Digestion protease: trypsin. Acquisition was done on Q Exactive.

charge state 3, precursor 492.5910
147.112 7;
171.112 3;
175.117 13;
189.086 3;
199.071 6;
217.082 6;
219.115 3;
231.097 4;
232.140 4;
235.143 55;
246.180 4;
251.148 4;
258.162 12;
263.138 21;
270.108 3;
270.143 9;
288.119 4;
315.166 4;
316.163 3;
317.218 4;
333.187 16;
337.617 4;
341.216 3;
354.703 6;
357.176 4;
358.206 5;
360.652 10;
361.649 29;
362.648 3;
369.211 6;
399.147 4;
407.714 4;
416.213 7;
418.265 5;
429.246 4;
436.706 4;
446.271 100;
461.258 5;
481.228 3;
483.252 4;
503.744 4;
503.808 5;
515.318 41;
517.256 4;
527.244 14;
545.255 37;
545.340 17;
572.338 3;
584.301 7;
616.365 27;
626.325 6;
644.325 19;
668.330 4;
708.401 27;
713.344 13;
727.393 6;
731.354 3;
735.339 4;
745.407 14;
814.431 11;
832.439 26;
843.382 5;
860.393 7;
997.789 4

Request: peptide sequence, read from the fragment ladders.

Precursor record: m/z 492.5910 | charge 3+ | neutral mass 1474.751 Da.

y series from the C-terminal end, starting value H2O + H+ (19.018):
y1 147.112: +128.094 = K
y2 246.180: +99.068 = V
y3 317.218: +71.038 = A
y4 418.265: +101.047 = T
y5 515.318: +97.053 = P
y6 616.365: +101.047 = T
y7 745.407: +129.042 = E
y8 832.439: +87.032 = S
MH+ minus the last y ion: 643.32 = a stretch of undetermined residues

Start at 1.007 (a proton) and follow the b series from the N-terminus:
b 315.166: +314.159 = a gap that could be K + W
b 416.213: +101.047 = T
b 545.255: +129.042 = E
b 644.325: +99.070 = V
b 731.354: +87.029 = S
b 860.393: +129.039 = E

Putting the steps together: [314.159 Da]TEVSETPTAVK. This is not a full sequence.

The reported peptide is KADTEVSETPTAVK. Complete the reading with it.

The gap of 314.159 is KAD, calculated 314.159.
The peptide's calculated mass is 1474.752 Da.

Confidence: secure
Fragment annotation: y1+ (147.112) | int AV (171.112) | int DT-CO (189.086) | int DT-H2O (199.071) | int DT (217.082) | int TE (231.097) | y2+ (246.180) | y5++ (258.162) | int ADT-H2O (270.108) | int PTA (270.143) | int ADT (288.119) | b3+ (315.166) | y3+ (317.218) | b7-H2O++ (357.176) | int PTAV (369.211) | y8-H2O++ (407.714) | b4+ (416.213) | y4+ (418.265) | b9++ (481.228) | y5+ (515.318) | b5-H2O+ (527.244) | b5+ (545.255) | y6+ (616.365) | b6+ (644.325) | b7-H2O+ (713.344) | y7-H2O+ (727.393) | b7+ (731.354) | y7+ (745.407) | y8-H2O+ (814.431) | y8+ (832.439) | b8+ (860.393)